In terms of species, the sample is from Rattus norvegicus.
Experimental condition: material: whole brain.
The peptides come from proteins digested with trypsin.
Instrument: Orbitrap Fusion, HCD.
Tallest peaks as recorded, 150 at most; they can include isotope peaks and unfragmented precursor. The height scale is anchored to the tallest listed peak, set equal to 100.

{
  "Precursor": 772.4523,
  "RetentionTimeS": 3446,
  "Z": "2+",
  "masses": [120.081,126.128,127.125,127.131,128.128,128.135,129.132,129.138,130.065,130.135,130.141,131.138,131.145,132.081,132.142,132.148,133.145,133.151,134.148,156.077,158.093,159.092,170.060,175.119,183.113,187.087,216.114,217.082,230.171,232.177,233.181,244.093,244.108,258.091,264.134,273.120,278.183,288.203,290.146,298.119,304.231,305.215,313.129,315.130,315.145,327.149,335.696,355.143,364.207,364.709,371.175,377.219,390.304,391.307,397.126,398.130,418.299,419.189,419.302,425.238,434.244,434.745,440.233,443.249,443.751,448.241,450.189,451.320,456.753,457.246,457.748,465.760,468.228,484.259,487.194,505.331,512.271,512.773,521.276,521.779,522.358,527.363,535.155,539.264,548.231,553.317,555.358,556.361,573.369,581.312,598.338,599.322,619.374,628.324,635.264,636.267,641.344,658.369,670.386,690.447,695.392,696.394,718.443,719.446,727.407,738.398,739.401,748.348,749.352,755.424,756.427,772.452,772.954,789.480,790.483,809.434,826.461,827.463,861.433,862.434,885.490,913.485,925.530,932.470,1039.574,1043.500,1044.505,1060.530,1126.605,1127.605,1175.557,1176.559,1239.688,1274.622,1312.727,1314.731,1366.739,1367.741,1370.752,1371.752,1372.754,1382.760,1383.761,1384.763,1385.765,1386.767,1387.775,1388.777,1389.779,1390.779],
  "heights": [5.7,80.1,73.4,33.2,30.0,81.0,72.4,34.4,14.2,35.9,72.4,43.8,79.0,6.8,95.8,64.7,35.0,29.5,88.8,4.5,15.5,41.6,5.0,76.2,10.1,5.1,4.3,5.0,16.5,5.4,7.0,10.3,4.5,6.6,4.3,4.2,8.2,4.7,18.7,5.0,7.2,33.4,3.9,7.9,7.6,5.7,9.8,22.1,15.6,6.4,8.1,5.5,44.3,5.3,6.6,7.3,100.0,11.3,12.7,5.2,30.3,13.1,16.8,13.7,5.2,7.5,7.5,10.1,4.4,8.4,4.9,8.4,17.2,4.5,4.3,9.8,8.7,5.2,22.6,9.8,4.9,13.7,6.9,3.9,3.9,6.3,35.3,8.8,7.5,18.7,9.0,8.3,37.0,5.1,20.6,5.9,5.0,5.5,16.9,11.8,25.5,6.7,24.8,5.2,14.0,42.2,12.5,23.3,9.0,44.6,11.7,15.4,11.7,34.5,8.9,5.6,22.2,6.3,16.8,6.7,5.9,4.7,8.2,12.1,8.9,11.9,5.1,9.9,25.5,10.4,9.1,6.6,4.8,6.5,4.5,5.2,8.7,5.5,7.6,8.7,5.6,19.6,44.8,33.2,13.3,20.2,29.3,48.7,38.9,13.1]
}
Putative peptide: [TMTpro]-LSNVAPPC[Carbamidomethyl]ILR
Confidence: almost certain, 99%
Not ruled out: none
Mods: a TMTpro tag on the N-terminus and carbamidomethylation on C8 | Monoisotopic mass: 1542.8877 Da | Cleavages seen: 8 of 10 | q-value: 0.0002 | Residues the ladder does not order: P7-I9
Peak annotations:
y1	175.119
y2	288.203
y5	658.369
y6	755.424
y7	826.461
y8	925.530
y9	1039.574
y10	1126.605
b1	418.299
b2	505.331
b3	619.374
b4	718.443
b5	789.480
y1-NH3	158.093
y5-NH3	641.344
y6-NH3	738.398
y7-NH3	809.434
a1	390.304
a4	690.447
precursor^2+	772.452
int. PPC[Carbamidomethyl]	355.143
int. PC[Carbamidomethyl]I	371.175
int. PPC[Carbamidomethyl]I	468.228
int. PC[Carbamidomethyl]IL	484.259
int. PPC[Carbamidomethyl]IL	581.312
tag ion	305.215
tag reporter	126.128
tag reporter	127.125
tag reporter	127.131
tag reporter	128.128
tag reporter	128.135
tag reporter	129.132
tag reporter	129.138
tag reporter	130.135
tag reporter	130.141
tag reporter	131.138
tag reporter	131.145
tag reporter	132.142
tag reporter	132.148
tag reporter	133.145
tag reporter	133.151
tag reporter	134.148
a1 M+1	391.307
b1 M+1	419.302
b4 M+1	719.446
y6-NH3 M+1	739.401
y6 M+1	756.427
precursor^2+ M+1	772.954
b5 M+1	790.483
y7 M+1	827.463
y10 M+1	1127.605